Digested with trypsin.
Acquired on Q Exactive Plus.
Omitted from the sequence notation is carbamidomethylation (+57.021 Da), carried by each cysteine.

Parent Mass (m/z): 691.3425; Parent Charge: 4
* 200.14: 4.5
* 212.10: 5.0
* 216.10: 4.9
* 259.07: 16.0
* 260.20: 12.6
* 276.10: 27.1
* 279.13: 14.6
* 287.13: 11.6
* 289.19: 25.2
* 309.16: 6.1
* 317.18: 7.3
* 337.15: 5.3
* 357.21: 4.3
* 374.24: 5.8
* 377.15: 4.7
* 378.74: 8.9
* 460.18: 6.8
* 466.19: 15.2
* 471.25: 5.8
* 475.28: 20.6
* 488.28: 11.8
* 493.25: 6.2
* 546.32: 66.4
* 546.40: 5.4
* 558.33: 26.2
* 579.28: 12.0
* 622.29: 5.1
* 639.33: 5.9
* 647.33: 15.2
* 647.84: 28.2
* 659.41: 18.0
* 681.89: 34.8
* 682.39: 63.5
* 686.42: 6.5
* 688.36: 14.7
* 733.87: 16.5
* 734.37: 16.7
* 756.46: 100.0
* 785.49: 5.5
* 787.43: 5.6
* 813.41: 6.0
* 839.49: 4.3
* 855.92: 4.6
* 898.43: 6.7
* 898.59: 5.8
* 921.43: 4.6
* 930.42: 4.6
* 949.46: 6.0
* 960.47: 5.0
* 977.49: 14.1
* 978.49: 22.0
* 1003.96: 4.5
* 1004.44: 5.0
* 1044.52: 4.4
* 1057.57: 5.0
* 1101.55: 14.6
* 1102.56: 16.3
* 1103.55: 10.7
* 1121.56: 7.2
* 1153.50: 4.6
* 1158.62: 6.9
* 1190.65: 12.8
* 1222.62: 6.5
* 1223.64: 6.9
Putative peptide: M[+15.9949]QTTIKENVDNLHTSMM[+15.9949]PLATNLK
ID confidence: moderate
Close rivals: M[+15.9949]QTTIKENVDNLHTSM[+15.9949]MPLATNLK [very low]
Precursor neutral mass: 2761.341 Da
Peak assignments, taking the likeliest candidate:
* 200.14: 4.5 = ?
* 212.10: 5.0 = b2-64
* 216.10: 4.9 = ?
* 259.07: 16.0 = b2-17
* 260.20: 12.6 = y2
* 276.10: 27.1 = b2
* 279.13: 14.6 = ?
* 287.13: 11.6 = int(ATN)
* 289.19: 25.2 = ?
* 309.16: 6.1 = ?
* 317.18: 7.3 = ?
* 337.15: 5.3 = ?
* 357.21: 4.3 = y3-17
* 374.24: 5.8 = y3
* 377.15: 4.7 = b3
* 378.74: 8.9 = y7^2+
* 460.18: 6.8 = b4-18
* 466.19: 15.2 = ?
* 471.25: 5.8 = int(KENV)
* 475.28: 20.6 = y4
* 488.28: 11.8 = ?
* 493.25: 6.2 = ?
* 546.32: 66.4 = y5
* 546.40: 5.4 = ?
* 558.33: 26.2 = ?
* 579.28: 12.0 = ?
* 622.29: 5.1 = ?
* 639.33: 5.9 = ?
* 647.33: 15.2 = ?
* 647.84: 28.2 = ?
* 659.41: 18.0 = y6
* 681.89: 34.8 = ?
* 682.39: 63.5 = ?
* 686.42: 6.5 = ?
* 688.36: 14.7 = ?
* 733.87: 16.5 = ?
* 734.37: 16.7 = ?
* 756.46: 100.0 = y7
* 785.49: 5.5 = ?
* 787.43: 5.6 = ?
* 813.41: 6.0 = ?
* 839.49: 4.3 = ?
* 855.92: 4.6 = b15-18^2+
* 898.43: 6.7 = ?
* 898.59: 5.8 = ?
* 921.43: 4.6 = b16-18^2+
* 930.42: 4.6 = b16^2+
* 949.46: 6.0 = y17-17^2+
* 960.47: 5.0 = ?
* 977.49: 14.1 = ?
* 978.49: 22.0 = ?
* 1003.96: 4.5 = b17^2+
* 1004.44: 5.0 = ?
* 1044.52: 4.4 = ?
* 1057.57: 5.0 = y10-64
* 1101.55: 14.6 = ?
* 1102.56: 16.3 = ?
* 1103.55: 10.7 = y10-18
* 1121.56: 7.2 = y10
* 1153.50: 4.6 = ?
* 1158.62: 6.9 = y11-64
* 1190.65: 12.8 = ?
* 1222.62: 6.5 = y11
* 1223.64: 6.9 = ?